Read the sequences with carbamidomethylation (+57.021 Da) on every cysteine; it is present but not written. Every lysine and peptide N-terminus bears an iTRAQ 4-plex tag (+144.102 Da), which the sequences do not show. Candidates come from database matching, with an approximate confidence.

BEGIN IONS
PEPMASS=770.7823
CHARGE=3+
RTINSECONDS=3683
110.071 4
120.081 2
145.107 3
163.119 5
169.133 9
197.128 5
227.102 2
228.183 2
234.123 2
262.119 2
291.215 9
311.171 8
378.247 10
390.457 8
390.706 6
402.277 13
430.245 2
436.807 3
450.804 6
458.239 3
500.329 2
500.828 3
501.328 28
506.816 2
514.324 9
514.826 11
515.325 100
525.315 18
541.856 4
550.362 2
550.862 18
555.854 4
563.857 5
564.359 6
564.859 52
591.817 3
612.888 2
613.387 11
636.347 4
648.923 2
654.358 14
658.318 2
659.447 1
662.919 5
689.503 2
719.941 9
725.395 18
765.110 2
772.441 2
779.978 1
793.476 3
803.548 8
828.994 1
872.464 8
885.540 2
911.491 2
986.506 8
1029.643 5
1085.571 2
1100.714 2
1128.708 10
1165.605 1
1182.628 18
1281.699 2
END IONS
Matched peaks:
* 515.325 = b5 2+
* 564.859 = b6 2+
* 525.315 = y3
* 725.395 = y5
* 1182.628 = y9
* 654.358 = y4
* 402.277 = b3 2+
* 613.387 = b7 2+
* 1128.708 = b6
* 378.247 = y2
* 719.941 = b9 2+
* 169.133 = int VP-CO
* 291.215 = y1
* 986.506 = y7
* 872.464 = y6
* 311.171 = int PVN
* 803.548 = b3
* 450.804 = b4 2+
* 1029.643 = b5
* 662.919 = b8 2+
* 197.128 = int VP
* 636.347 = y4-H2O
* 555.854 = b6-H2O 2+
* 591.817 = y9 2+
* 793.476 = b10 2+
* 458.239 = int PVNF
* 227.102 = int PE
* 1100.714 = a6
* 1085.571 = y8
* 765.110 = p-NH3 3+
* 262.119 = int NF
* 120.081 = imm. F
* 234.123 = int NF-CO
* 689.503 = b2
* 658.318 = int PVNFAE
* 1281.699 = y10
* 506.816 = b5-NH3 2+
* 1165.605 = y9-NH3
* 828.994 = b11 2+
Rank 1: KKNPEVPVNFAEFSK, high, 99%
Elemental formula: C96[13C]12H172N24[15N]4O27
Theoretical neutral mass: 2309.3231 Da
Mass error: +0.9 ppm
Matched intensity: 74%
Taxon: Homo sapiens

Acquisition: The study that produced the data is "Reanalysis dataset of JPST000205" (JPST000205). Origin (species): Homo sapiens. The sample: strain: HCT116; material: cells; health: colorectal cancer; itraq mix: metastatic clone (116, 117) vs non-metastatic parent clone (114, 115). Protease for the digest: trypsin. The data come from LTQ Orbitrap Velos.